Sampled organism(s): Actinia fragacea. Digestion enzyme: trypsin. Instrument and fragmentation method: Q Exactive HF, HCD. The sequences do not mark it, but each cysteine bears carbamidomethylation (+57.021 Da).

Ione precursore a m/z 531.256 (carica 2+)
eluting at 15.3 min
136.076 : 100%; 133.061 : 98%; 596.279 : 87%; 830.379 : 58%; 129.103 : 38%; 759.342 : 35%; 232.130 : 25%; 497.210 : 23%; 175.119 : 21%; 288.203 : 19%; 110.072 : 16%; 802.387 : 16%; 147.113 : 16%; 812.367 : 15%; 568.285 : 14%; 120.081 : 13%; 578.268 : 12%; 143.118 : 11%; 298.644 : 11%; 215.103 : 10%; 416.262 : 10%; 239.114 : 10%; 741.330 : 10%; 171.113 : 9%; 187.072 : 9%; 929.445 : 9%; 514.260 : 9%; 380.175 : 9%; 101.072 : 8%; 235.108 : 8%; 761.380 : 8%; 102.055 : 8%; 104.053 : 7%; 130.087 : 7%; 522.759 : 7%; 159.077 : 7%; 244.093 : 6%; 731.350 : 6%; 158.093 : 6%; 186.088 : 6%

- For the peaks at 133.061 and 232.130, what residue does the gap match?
  Observed 99.069, residue mass 99.068, matched to valine (V).

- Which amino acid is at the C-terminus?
  Asparagine, N.

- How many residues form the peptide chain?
  It has 10 residues.

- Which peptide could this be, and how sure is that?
  HTGSNVYAVN (secure, 99%)

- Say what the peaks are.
  136.08 imm. Y
133.06 y1
596.28 b6
830.38 b8
759.34 b7
232.13 y2
497.21 b5
110.07 imm. H
802.39 a8
812.37 b8-H2O
568.29 a6
578.27 b6-H2O
143.12 internal AV-CO
298.64 b6^2
215.10 y2-NH3
239.11 b2
741.33 b7-H2O
171.11 internal AV
929.45 b9
380.18 b7^2
235.11 internal YA
159.08 internal TG
731.35 a7

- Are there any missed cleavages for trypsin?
  It has none.

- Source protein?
  Filamin-A-like (LOC116305872, A0A6P8IWE9, Actinia tenebrosa), residues 2885 to 2894.